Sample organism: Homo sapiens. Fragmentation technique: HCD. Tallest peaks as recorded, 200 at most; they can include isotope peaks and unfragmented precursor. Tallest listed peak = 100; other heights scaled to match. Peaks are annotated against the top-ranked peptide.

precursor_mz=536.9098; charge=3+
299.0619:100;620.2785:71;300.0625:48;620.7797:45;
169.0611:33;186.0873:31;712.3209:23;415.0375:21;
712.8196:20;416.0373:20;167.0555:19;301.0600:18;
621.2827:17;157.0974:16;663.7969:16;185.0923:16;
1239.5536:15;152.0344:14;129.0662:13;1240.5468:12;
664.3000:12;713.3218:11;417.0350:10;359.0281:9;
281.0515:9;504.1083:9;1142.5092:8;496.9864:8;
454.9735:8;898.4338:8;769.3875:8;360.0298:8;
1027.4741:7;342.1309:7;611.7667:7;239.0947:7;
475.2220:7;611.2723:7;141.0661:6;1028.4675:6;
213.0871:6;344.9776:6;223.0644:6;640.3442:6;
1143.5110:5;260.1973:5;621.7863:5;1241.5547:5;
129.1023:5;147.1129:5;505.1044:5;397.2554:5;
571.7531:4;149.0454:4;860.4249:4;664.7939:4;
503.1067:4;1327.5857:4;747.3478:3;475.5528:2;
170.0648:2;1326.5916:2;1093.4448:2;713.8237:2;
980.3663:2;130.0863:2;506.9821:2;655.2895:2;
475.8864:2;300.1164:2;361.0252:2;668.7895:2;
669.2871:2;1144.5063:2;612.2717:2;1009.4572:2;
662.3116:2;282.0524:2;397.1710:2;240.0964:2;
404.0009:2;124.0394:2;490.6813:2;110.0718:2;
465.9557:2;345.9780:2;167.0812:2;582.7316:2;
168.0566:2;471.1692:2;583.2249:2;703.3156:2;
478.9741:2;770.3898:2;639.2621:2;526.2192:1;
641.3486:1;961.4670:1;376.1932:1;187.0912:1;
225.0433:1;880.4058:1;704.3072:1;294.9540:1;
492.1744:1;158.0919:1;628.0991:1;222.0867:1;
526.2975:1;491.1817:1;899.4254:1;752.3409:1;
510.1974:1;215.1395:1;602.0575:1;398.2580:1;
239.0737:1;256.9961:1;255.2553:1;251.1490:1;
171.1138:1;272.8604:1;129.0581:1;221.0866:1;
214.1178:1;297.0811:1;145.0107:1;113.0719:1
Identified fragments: 147.1129 is y1 | 260.1973 is y2 | 397.2554 is y3 | 526.2975 is y4 | 640.3442 is y5 | 769.3875 is y6 | 898.4338 is y7 | 1027.4741 is y8 | 1142.5092 is y9 | 571.7531 is y9(2+) | 1239.5536 is y10 | 620.2785 is y10(2+) | 1326.5916 is y11 | 663.7969 is y11(2+) | 712.3209 is y12(2+) | 186.0873 is b2 | 129.1023 is y1-H2O | 130.0863 is y1-NH3 | 376.1932 is y6-H2O(2+) | 880.4058 is y7-H2O | 1009.4572 is y8-H2O | 611.2723 is y10-H2O(2+) | 611.7667 is y10-NH3(2+) | 655.2895 is y11-NH3(2+) | 703.3156 is y12-H2O(2+) | 169.0611 is b2-NH3 | 158.0919 is a2 | 157.0974 is int PS-CO | 167.0812 is int PS-H2O | 185.0923 is int PS | 213.0871 is int PD | 251.1490 is int HL | 342.1309 is int PDE | 397.1710 is int PSPD | 510.1974 is int ENEH | 526.2192 is int PSPDE | 110.0718 is immonium H | 170.0648 is b2-NH3+i | 187.0912 is b2+i | 398.2580 is y3+i | 612.2717 is y10-NH3(2+)+i | 620.7797 is y10(2+)+i | 621.2827 is y10(2+)+2i | 621.7863 is y10(2+)+3i | 641.3486 is y5+i | 664.3000 is y11(2+)+i | 712.8196 is y12(2+)+i | 713.3218 is y12(2+)+2i | 713.8237 is y12(2+)+3i | 770.3898 is y6+i | 1143.5110 is y9+i | 1144.5063 is y9+2i | 1240.5468 is y10+i | 1241.5547 is y10+2i | 1327.5857 is y11+i
Match: GQPSPDEEENEHLK
Reliability: confident
Lower-ranked matches: none close
Modified residues: none
Molecular formula: C66H101N19O28
Cleavages seen: 12 of 13
Source protein: Cerebellar degeneration-related protein 2 (CDR2, Q01850)
Protein positions: 186-199
Precursor neutral mass: 1607.708 Da
Stretches of unproven order: G1-Q2